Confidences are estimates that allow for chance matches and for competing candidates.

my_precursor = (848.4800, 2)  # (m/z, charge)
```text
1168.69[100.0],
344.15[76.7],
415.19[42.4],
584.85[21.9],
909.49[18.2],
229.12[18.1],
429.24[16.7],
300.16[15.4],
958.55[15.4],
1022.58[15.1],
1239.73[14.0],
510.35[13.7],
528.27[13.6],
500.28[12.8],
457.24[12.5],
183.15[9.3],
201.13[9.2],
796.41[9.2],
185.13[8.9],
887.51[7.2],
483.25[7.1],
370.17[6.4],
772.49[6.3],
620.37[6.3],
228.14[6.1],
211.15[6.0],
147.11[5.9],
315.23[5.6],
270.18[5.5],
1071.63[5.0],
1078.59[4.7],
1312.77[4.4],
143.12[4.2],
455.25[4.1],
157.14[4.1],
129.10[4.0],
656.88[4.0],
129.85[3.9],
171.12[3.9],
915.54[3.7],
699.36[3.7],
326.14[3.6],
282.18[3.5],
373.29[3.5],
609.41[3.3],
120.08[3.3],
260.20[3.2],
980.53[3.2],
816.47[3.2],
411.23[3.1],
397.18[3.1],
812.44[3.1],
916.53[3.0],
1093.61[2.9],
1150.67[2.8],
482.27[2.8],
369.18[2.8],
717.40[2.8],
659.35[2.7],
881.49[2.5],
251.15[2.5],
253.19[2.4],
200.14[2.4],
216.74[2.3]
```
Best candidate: LDDLAPIADYVHLIK - 99%
Modified residues: none | Elemental formula: C79H126N18O23 | Precursor mass error: +12.4 ppm | Organism: Brochothrix thermosphacta | Measured neutral mass: 1694.945 Da | Order not fixed by the main ion series: L1-D2
Fragment ions:
y1: 147.11
y2: 260.20
y3: 373.29
y4: 510.35
y5: 609.41
y6: 772.49
y7: 887.51
y8: 958.55
y9: 1071.63
y10: 1168.69
y10^2+: 584.85
y11: 1239.73
y11^2+: 620.37
b2: 229.12
b3: 344.15
b4: 457.24
b5: 528.27
y1-18: 129.10
y10-18: 1150.67
b3-18: 326.14
a2: 201.13
a4: 429.24
a5: 500.28
int. LA-28: 157.14
int. PI-28: 183.15
int. LA: 185.13
int. PI: 211.15
int. HL: 251.15
int. LAP: 282.18
int. DLA: 300.16
int. DDLA: 415.19
int. PIADYV: 659.35

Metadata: Sample conditions: material: bacterial cells; medium: meat simulation medium; time: exponential growth phase. The peptides come from proteins digested with trypsin. How were the spectra acquired? On Q Exactive HF-X, using HCD.